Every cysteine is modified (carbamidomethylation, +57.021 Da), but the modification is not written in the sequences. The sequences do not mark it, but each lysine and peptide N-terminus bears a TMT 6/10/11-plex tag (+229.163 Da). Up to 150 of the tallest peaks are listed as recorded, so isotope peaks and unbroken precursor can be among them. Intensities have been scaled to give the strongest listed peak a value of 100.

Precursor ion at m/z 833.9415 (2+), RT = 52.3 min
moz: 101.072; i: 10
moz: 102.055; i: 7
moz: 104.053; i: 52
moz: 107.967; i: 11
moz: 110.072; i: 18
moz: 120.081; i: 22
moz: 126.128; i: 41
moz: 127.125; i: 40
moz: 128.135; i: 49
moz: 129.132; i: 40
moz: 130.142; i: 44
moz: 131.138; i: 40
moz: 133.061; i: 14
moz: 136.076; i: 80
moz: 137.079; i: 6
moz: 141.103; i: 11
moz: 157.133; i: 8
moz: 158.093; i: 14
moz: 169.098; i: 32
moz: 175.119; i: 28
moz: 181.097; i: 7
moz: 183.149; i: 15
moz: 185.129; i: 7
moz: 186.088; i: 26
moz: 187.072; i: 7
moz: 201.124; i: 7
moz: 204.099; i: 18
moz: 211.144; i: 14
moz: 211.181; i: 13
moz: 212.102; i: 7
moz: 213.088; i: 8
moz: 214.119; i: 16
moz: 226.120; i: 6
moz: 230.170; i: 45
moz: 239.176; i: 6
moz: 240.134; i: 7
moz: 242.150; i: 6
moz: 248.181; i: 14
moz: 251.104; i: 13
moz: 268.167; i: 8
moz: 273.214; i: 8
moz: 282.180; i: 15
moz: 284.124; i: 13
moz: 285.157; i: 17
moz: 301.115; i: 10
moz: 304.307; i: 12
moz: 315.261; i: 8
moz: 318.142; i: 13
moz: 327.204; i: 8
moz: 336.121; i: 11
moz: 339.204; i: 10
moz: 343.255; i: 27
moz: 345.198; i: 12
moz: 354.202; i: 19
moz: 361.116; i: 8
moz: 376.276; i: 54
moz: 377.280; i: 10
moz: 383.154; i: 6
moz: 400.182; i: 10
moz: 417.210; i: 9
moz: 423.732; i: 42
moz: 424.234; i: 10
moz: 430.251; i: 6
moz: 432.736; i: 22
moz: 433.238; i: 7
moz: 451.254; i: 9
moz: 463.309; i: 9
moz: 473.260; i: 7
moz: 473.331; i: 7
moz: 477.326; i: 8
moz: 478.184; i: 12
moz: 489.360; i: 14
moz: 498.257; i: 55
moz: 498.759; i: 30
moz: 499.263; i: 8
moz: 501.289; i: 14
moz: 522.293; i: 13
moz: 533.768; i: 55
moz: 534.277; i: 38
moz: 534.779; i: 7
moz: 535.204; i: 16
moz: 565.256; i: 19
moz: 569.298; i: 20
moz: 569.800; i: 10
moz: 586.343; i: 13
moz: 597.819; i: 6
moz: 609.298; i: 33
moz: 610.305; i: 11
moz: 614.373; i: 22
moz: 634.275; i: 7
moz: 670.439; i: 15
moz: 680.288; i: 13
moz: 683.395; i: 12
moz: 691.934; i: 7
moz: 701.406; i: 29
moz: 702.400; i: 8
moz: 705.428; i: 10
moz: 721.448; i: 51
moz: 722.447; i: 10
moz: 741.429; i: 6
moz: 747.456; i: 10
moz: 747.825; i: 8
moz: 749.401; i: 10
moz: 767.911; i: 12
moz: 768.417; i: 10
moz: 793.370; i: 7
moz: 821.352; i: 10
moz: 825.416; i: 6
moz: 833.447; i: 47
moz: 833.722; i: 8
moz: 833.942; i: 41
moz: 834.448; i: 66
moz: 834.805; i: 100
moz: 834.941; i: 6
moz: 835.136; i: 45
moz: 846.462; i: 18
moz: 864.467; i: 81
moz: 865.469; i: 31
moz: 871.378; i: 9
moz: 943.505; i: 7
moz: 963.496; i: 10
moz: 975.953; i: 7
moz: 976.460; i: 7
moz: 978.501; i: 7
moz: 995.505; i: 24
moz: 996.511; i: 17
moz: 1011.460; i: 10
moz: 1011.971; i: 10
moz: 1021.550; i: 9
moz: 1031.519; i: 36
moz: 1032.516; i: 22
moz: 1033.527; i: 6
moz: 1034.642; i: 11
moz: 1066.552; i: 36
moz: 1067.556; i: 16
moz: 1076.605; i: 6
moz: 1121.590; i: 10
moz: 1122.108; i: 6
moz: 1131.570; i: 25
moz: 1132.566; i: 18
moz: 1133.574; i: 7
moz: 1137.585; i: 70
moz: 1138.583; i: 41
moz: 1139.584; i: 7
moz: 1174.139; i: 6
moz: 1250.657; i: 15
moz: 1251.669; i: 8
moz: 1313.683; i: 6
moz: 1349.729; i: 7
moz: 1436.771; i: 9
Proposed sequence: EAALSYMAAIVNAN
Probability correct: 99%
Other candidates: none in contention
Elemental formula: C70[13C]4H120N17[15N]O23S | Monoisotopic mass: 1665.8599 Da | Precursor mass error: +5.1 ppm | Intensity explained: 41% | Bond coverage: 12 of 13 | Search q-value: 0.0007 | Order not shown by the fragments: E1-A2
Assignments:
| m/z | ion |
|---|---|
| 102.06 | Imm-E |
| 104.05 | Imm-M |
| 126.13 | tag reporter |
| 127.13 | tag reporter |
| 128.14 | tag reporter |
| 129.13 | tag reporter |
| 130.14 | tag reporter |
| 131.14 | tag reporter |
| 133.06 | y1 |
| 136.08 | Imm-Y |
| 137.08 | Imm-Y isotope |
| 186.09 | y2-18 |
| 187.07 | y2-17 |
| 204.10 | y2 |
| 230.17 | cleaved tag |
| 285.16 | internal VNA |
| 301.12 | y3-17 |
| 318.14 | y3 |
| 327.20 | internal IVN |
| 400.18 | y4-17 |
| 417.21 | y4 |
| 430.25 | b2 |
| 501.29 | b3 |
| 614.37 | b4 |
| 683.40 | b5-18 |
| 701.41 | b5 |
| 825.42 | parent-17^2 |
| 833.94 | parent^2 |
| 834.45 | parent^2 isotope |
| 846.46 | b6-18 |
| 864.47 | b6 |
| 865.47 | b6 isotope |
| 995.51 | b7 |
| 996.51 | b7 isotope |
| 1066.55 | b8 |
| 1067.56 | b8 isotope |
| 1137.59 | b9 |
| 1138.58 | b9 isotope |
| 1139.58 | b9 2nd isotope |
| 1250.66 | b10 |
| 1251.67 | b10 isotope |
| 1349.73 | b11 |

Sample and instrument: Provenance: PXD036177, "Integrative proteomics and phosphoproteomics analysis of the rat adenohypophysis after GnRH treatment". Sampled organism(s): Rattus norvegicus. Recorded for this sample: material: adenohypophysis; multiplexed conditions: negative control and GnRH (gonadorelin) treated. Digestion enzyme: trypsin. Fragmentation by HCD; spectra measured on Q Exactive HF.